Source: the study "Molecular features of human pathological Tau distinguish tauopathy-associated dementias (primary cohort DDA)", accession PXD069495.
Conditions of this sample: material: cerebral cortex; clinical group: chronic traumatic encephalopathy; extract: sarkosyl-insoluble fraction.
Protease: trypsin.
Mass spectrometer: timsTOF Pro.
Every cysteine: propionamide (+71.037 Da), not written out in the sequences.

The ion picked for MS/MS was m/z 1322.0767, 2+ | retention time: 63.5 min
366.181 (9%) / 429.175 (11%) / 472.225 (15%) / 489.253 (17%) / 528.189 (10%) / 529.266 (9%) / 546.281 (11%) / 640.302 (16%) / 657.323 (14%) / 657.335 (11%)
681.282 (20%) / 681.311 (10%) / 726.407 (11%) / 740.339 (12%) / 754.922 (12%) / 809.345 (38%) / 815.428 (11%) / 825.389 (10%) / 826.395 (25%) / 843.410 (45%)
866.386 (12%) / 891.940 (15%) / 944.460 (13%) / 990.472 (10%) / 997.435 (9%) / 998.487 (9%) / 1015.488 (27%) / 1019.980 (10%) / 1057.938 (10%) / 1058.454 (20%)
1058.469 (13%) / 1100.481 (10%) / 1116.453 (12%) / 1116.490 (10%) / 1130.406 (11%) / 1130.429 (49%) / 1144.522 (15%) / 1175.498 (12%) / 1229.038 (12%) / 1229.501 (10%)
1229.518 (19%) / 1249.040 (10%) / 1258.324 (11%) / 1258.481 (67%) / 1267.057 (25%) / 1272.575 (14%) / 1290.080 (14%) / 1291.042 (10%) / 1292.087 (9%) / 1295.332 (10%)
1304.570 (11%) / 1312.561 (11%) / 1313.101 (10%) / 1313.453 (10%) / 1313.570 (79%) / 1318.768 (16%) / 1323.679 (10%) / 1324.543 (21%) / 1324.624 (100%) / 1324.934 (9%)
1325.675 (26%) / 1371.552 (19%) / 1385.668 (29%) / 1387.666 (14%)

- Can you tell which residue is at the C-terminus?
  The residue is lysine (K).

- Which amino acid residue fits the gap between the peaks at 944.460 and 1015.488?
  A residue mass of 71.037, that of alanine (A), matches the observed gap of 71.028.

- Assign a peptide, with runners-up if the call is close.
  SVNLDQWTAEQIQCM(ox)QDM(ox)GNTK
Probability: 0.99
Not ruled out: -

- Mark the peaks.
  529.266	b5
640.302	b6-NH3
657.323	b6
681.282	y6
809.345	y7
825.389	b7-H2O
843.410	b7
944.460	b8
1015.488	b9
1057.938	y17(2+)
1130.429	y9
1144.522	b10
1229.038	y20(2+)
1258.481	y10
1272.575	b11
1290.080	precursor-CH4SO(2+)
1313.570	precursor-NH3(2+)
1371.552	y11
1385.668	b12